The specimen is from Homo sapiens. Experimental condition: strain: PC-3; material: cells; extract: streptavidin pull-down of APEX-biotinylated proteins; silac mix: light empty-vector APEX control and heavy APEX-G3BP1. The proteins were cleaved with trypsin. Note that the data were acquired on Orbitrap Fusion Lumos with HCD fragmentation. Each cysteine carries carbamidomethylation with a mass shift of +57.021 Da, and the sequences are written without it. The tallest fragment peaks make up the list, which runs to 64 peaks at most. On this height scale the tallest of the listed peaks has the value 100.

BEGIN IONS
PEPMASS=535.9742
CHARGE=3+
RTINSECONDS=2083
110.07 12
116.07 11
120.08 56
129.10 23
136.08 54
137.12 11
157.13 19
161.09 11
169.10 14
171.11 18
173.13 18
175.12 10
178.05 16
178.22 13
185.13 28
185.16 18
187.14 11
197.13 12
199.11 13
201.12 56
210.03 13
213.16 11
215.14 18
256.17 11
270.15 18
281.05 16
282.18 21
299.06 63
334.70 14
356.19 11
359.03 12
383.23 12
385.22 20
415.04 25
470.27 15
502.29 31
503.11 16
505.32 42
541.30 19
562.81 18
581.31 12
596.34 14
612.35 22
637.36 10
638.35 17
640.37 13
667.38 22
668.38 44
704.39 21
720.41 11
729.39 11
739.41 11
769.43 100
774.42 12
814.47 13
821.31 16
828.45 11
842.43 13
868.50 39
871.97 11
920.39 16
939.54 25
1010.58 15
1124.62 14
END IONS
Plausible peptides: {"TPALVNAAVTYSK(+8.01)PR(+10.01)": "99%"}
Molecular formula: C59[13C]12H118N14[15N]6O21; Explained intensity: 56%; Bond coverage: 13 of 14; From protein: ATP synthase F(0) complex subunit g, mitochondrial (ATP5MG, O75964); Protein positions: 12-26; Protein's organism: Homo sapiens; Observed mass: 1604.901 Da
Assigned peaks:
136.08: immonium Y
169.10: internal-PA
171.11: a(2)
173.13: internal-VT-CO
185.13: y(1)
185.16: internal-LV-CO
199.11: b(2)
201.12: internal-VT
213.16: internal-LV
270.15: b(3)
282.18: y(2)
334.70: y(5)^2+
356.19: internal-VNAA
383.23: b(4)
385.22: y(6)^2+
470.27: y(8)^2+
502.29: y(14)^3+
505.32: y(4)
562.81: y(10)^2+
596.34: b(6)
612.35: y(11)^2+
667.38: b(7)
668.38: y(5)
720.41: b(8)-H2O
769.43: y(6)
868.50: y(7)
939.54: y(8)
1010.58: y(9)
1124.62: y(10)